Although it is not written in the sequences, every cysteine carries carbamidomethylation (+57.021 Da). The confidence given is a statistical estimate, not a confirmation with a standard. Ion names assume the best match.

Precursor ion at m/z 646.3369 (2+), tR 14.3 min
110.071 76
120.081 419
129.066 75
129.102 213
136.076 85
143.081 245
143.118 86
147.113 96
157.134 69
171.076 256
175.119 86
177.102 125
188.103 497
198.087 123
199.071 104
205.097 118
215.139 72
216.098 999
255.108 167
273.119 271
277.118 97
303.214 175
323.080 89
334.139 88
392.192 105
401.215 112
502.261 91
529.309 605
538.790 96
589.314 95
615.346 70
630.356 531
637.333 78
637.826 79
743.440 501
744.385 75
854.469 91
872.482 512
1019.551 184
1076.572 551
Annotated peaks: 147.113 -> y1+; 303.214 -> y2+; 529.309 -> y4+; 630.356 -> y5+; 743.440 -> y6+; 872.482 -> y7+; 1019.551 -> y8+; 1076.572 -> y9+; 538.790 -> y9++; 589.314 -> y10++; 216.098 -> b2+; 273.119 -> b3+; 129.102 -> y1-H2O+; 854.469 -> y7-H2O+; 198.087 -> b2-H2O+; 199.071 -> b2-NH3+; 255.108 -> b3-H2O+; 188.103 -> a2+; 637.333 -> prec-H2O++; 637.826 -> prec-NH3++; 177.102 -> internal-GF-CO; 205.097 -> internal-GF; 215.139 -> internal-LT; 277.118 -> internal-FE; 334.139 -> internal-GFE; 120.081 -> imm(F)
Candidates, best first:
* NTGFELTPERK | 99%
Calculated mass: 1290.6568 Da; Intensity explained: 82%; Cleavages seen: 9 of 10; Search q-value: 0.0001; Protein match: Beta-lactamase (Cst_c17230, L7VT47); Order not shown by the fragments: P8-E9

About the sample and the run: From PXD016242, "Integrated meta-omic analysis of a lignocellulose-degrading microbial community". The sample: organism: SEM1b microbial consortium (Ruminiclostridium thermocellum, Coprothermobacter proteolyticus, Methanothermobacter thermautotrophicus and others); material: cells from culture; medium: spruce cellulose medium; time: 13 h. Digestion: trypsin. Instrument: Q Exactive, HCD.